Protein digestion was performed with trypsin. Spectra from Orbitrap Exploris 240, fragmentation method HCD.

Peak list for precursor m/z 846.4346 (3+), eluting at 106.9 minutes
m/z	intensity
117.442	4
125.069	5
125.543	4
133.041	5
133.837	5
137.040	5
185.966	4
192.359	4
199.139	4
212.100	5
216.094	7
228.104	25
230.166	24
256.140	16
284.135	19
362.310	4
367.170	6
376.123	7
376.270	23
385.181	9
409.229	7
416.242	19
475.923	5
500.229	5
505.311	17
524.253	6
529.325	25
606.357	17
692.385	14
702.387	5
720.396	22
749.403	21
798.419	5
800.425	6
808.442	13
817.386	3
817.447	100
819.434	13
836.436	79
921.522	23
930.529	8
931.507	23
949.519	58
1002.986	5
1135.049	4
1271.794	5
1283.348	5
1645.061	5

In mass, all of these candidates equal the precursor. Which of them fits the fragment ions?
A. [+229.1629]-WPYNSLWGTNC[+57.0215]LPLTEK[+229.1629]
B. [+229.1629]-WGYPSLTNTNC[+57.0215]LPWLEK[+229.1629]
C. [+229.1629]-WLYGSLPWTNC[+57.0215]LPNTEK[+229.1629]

Candidate C, [+229.1629]-WLYGSLPWTNC[+57.0215]LPNTEK[+229.1629].

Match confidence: 0.99
Labelled peaks: 133.04 -> Imm-C(cam); 212.10 -> internal PN; 216.09 -> internal TN; 230.17 -> tag ion; 256.14 -> internal PW-28; 284.14 -> internal PW; 367.17 -> internal PWT-18; 376.12 -> internal TNC[+57.0215]; 376.27 -> y1; 385.18 -> internal PWT; 409.23 -> y5^2; 416.24 -> b1; 505.31 -> y2; 529.33 -> b2; 606.36 -> y3; 692.39 -> b3; 702.39 -> y4-18; 720.40 -> y4; 749.40 -> b4; 800.43 -> y5-17; 808.44 -> a5; 817.45 -> y5; 836.44 -> b5; 921.52 -> a6; 930.53 -> y6; 931.51 -> b6-18; 949.52 -> b6